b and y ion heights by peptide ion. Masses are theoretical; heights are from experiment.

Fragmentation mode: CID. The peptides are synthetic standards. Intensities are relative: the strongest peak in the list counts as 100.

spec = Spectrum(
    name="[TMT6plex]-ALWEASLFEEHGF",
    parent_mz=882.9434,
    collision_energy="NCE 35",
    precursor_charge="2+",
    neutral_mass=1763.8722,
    mz=np.array([301.207, 360.167, 414.291, 489.209, 600.371, 618.252, 729.413, 765.320, 771.893, 800.450, 887.482, 965.436, 1000.567, 1036.473, 1147.635, 1165.516, 1276.677, 1351.595, 1405.720]),
    h=np.array([5, 12, 7, 5, 12, 2, 16, 9, 56, 100, 7, 5, 16, 7, 16, 2, 21, 5, 44]),
    ann=["b1", "y3", "b2", "y4", "b3", "y5", "b4", "y6", "b11(2+)", "b5", "b6", "y8", "b7", "y9", "b8", "y10", "b9", "y11", "b10"]
)

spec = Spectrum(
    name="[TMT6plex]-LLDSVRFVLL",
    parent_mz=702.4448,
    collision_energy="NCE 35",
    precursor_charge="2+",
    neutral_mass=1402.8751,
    mz=np.array([245.186, 343.254, 344.254, 456.338, 457.287, 474.779, 491.323, 531.321, 571.365, 580.355, 636.898, 647.424, 658.397, 746.492, 757.466, 833.524, 913.567, 948.551, 1060.635, 1061.635, 1159.704]),
    h=np.array([2, 16, 4, 10, 14, 6, 2, 12, 100, 31, 56, 9, 17, 5, 6, 89, 4, 10, 3, 20, 4]),
    ann=["y2", "b1", "y3", "b2", "b6(2+)", "y8(2+)", "y4", "y9(2+)", "b3", "b8(2+)", "b9(2+)", "y5", "b4", "y6", "b5", "y7", "b6", "y8", "b7", "y9", "b8"]
)

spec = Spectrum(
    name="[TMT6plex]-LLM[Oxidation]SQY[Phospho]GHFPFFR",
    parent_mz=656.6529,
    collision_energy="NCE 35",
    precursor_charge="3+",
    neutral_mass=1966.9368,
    mz=np.array([322.187, 343.254, 357.192, 425.722, 454.232, 456.338, 469.256, 566.309, 575.747, 603.374, 628.291, 683.292, 690.406, 701.825, 713.377, 750.351, 756.810, 813.352, 818.464, 823.886, 850.436, 897.420, 907.457, 1061.494, 1118.516, 1150.487, 1255.574]),
    h=np.array([6, 11, 1, 12, 6, 14, 5, 100, 12, 23, 89, 12, 7, 23, 46, 5, 4, 8, 11, 11, 9, 15, 22, 5, 7, 5, 1]),
    ann=["y2", "b1", "y5(2+)", "y6(2+)", "y7(2+)", "b2", "y3", "y4", "y8(2+)", "b3", "b8(2+)", "y10(2+)", "b4", "b9(2+)", "y5", "b10(2+)", "y11(2+)", "y12(2+)", "b5", "b11(2+)", "y6", "b12(2+)", "y7", "b6", "b7", "y8", "b8"]
)

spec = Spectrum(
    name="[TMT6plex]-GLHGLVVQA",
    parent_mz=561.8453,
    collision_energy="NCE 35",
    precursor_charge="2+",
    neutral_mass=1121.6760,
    mz=np.array([218.114, 297.682, 317.182, 354.224, 400.276, 403.758, 416.250, 453.292, 517.321, 529.334, 537.335, 586.356, 594.356, 707.440, 723.415, 806.509, 905.577]),
    h=np.array([8, 3, 9, 18, 2, 76, 2, 39, 100, 1, 9, 1, 2, 13, 2, 34, 42]),
    ann=["y2", "b4(2+)", "y3", "b5(2+)", "b2", "b6(2+)", "y4", "b7(2+)", "b8(2+)", "y5", "b3", "y6", "b4", "b5", "y7", "b6", "b7"]
)

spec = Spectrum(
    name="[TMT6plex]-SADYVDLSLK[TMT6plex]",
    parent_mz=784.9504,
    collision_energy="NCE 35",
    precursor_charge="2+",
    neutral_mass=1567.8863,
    mz=np.array([317.202, 376.276, 388.239, 402.755, 489.360, 503.266, 576.392, 591.334, 666.330, 689.476, 765.398, 804.503, 880.425, 903.571, 993.509, 1066.635, 1080.541, 1181.661, 1193.625, 1252.699]),
    h=np.array([13, 23, 8, 2, 14, 94, 25, 2, 21, 100, 20, 25, 94, 14, 16, 70, 12, 10, 4, 7]),
    ann=["b1", "y1", "b2", "y5(2+)", "y2", "b3", "y3", "y8(2+)", "b4", "y4", "b5", "y5", "b6", "y6", "b7", "y7", "b8", "y8", "b9", "y9"]
)

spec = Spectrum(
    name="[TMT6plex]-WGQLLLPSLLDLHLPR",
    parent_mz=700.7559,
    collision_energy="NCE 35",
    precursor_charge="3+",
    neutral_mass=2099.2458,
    mz=np.array([261.661, 272.172, 318.203, 375.716, 385.256, 416.250, 473.271, 488.801, 522.315, 532.317, 580.843, 601.330, 635.399, 637.385, 714.414, 750.426, 827.498, 858.506, 863.510, 915.048, 940.582, 963.574, 976.594, 1063.626, 1124.667, 1160.679, 1237.751, 1273.763, 1350.835, 1465.862, 1578.946]),
    h=np.array([12, 15, 8, 1, 18, 1, 2, 3, 20, 2, 84, 19, 15, 15, 48, 29, 72, 35, 28, 39, 100, 2, 6, 7, 3, 68, 3, 4, 1, 4, 3]),
    ann=["y4(2+)", "y2", "y5(2+)", "y6(2+)", "y3", "b1", "b2", "y8(2+)", "y4", "y9(2+)", "y10(2+)", "b3", "y5", "y11(2+)", "b4", "y6", "b5", "b13(2+)", "y7", "b14(2+)", "b6", "b15(2+)", "y8", "y9", "b8", "y10", "b9", "y11", "b10", "b11", "b12"]
)

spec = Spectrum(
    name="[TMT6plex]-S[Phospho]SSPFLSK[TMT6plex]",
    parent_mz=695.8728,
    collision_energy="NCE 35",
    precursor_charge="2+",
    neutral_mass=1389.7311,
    mz=np.array([376.276, 397.169, 410.760, 454.276, 463.308, 484.201, 497.792, 571.233, 576.392, 668.285, 723.460, 815.354, 820.513, 907.545, 928.438, 994.577, 1015.470]),
    h=np.array([44, 20, 3, 3, 34, 6, 1, 9, 20, 22, 10, 14, 100, 33, 16, 37, 12]),
    ann=["y1", "b1", "y5(2+)", "y6(2+)", "y2", "b2", "y7(2+)", "b3", "y3", "b4", "y4", "b5", "y5", "y6", "b6", "y7", "b7"]
)

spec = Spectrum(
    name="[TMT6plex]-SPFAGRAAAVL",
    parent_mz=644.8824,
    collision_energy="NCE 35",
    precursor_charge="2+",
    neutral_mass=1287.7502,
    mz=np.array([231.170, 317.202, 414.255, 423.245, 458.764, 486.785, 494.282, 529.801, 561.323, 579.335, 600.383, 632.361, 657.404, 689.382, 728.441, 845.483, 875.510, 972.562, 987.557, 1058.594, 1157.663]),
    h=np.array([3, 36, 3, 16, 4, 7, 9, 48, 8, 89, 2, 9, 5, 4, 6, 2, 4, 100, 1, 6, 1]),
    ann=["y2", "b1", "b2", "b6(2+)", "b7(2+)", "y10(2+)", "b8(2+)", "b9(2+)", "b3", "b10(2+)", "y6", "b4", "y7", "b5", "y8", "b6", "y9", "y10", "b8", "b9", "b10"]
)

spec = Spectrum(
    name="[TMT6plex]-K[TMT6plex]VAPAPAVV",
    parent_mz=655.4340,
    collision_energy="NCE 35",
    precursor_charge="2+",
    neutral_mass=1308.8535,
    mz=np.array([217.155, 385.245, 427.797, 463.315, 511.842, 547.360, 553.334, 587.428, 596.895, 624.372, 686.497, 757.534, 925.624, 1093.713]),
    h=np.array([1, 8, 3, 29, 5, 90, 5, 3, 100, 2, 5, 17, 25, 2]),
    ann=["y2", "y4", "b4(2+)", "b5(2+)", "b6(2+)", "b7(2+)", "y6", "b1", "b8(2+)", "y7", "b2", "b3", "b5", "b7"]
)

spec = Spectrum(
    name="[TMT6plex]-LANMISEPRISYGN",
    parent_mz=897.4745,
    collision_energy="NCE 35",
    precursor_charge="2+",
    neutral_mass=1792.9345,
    mz=np.array([343.254, 414.291, 528.334, 621.347, 659.375, 677.889, 690.832, 709.363, 721.405, 772.459, 802.937, 806.416, 831.448, 859.491, 935.458, 988.534, 1022.490, 1085.586, 1135.574, 1241.687, 1266.615, 1380.658, 1451.695]),
    h=np.array([8, 8, 13, 10, 23, 4, 2, 2, 5, 30, 6, 91, 35, 17, 3, 100, 13, 1, 8, 1, 4, 8, 9]),
    ann=["b1", "b2", "b3", "b9(2+)", "b4", "b10(2+)", "y12(2+)", "y6", "b11(2+)", "b5", "b12(2+)", "y7", "b13(2+)", "b6", "y8", "b7", "y9", "b8", "y10", "b9", "y11", "y12", "y13"]
)

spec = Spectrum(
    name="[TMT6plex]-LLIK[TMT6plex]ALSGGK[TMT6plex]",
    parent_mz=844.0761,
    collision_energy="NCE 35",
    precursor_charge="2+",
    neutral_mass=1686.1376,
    mz=np.array([343.254, 376.276, 433.297, 456.338, 490.319, 499.362, 555.904, 559.869, 569.422, 577.351, 599.420, 616.411, 627.931, 656.442, 672.953, 690.435, 761.472, 926.680, 997.717, 1110.802, 1118.730, 1197.833, 1231.814, 1254.855, 1311.876, 1344.898]),
    h=np.array([42, 16, 13, 54, 54, 7, 4, 26, 47, 90, 6, 23, 5, 4, 84, 66, 100, 76, 64, 75, 85, 43, 46, 13, 21, 58]),
    ann=["b1", "y1", "y2", "b2", "y3", "b5(2+)", "b6(2+)", "y7(2+)", "b3", "y4", "b7(2+)", "y8(2+)", "b8(2+)", "b9(2+)", "y9(2+)", "y5", "y6", "b4", "b5", "b6", "y7", "b7", "y8", "b8", "b9", "y9"]
)

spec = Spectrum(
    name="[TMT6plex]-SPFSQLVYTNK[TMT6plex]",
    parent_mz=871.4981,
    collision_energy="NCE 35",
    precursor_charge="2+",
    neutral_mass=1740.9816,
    mz=np.array([317.202, 376.276, 414.255, 490.319, 561.323, 591.366, 648.355, 713.401, 754.430, 776.414, 853.498, 889.498, 966.582, 988.567, 1094.641, 1151.630, 1181.673, 1252.677, 1328.741, 1366.720, 1425.794]),
    h=np.array([21, 21, 3, 24, 12, 56, 18, 15, 100, 35, 68, 32, 38, 65, 15, 29, 24, 6, 6, 21, 71]),
    ann=["b1", "y1", "b2", "y2", "b3", "y3", "b4", "y10(2+)", "y4", "b5", "y5", "b6", "y6", "b7", "y7", "b8", "y8", "b9", "y9", "b10", "y10"]
)

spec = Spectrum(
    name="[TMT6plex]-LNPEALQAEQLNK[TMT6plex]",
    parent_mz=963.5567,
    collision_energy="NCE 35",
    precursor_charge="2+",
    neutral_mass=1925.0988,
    mz=np.array([343.254, 376.276, 457.297, 490.319, 554.350, 603.403, 683.393, 731.461, 735.412, 754.430, 792.433, 860.504, 867.514, 931.541, 995.572, 1059.600, 1066.609, 1172.684, 1195.652, 1243.721, 1323.711, 1372.763, 1436.795, 1469.816, 1550.838, 1583.859]),
    h=np.array([22, 15, 66, 28, 4, 24, 43, 39, 5, 46, 1, 35, 43, 63, 35, 40, 23, 39, 37, 46, 22, 5, 21, 100, 17, 44]),
    ann=["b1", "y1", "b2", "y2", "b3", "y3", "b4", "y4", "y11(2+)", "b5", "y12(2+)", "y5", "b6", "y6", "b7", "y7", "b8", "y8", "b9", "y9", "b10", "y10", "b11", "y11", "b12", "y12"]
)